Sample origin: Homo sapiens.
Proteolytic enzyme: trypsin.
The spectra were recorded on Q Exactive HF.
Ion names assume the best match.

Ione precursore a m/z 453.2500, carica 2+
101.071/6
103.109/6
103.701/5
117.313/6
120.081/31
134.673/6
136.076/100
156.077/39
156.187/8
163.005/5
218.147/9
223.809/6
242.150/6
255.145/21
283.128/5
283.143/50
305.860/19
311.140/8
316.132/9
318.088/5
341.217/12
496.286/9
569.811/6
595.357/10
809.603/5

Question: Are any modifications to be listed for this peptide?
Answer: No modifications to list.

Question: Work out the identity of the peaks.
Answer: y(1) +H (156.077) | y(2) +V (255.145) | y(4) +LQ (496.286) | y(5) +V (595.357) | b(2) +YF (311.140) | a(2) (283.143) | int LQ (242.150) | int VLQ (341.217) | imm Q (101.071) | imm F (120.081) | imm Y (136.076)

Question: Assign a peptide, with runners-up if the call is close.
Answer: YFVLQVH (fairly high, 95%)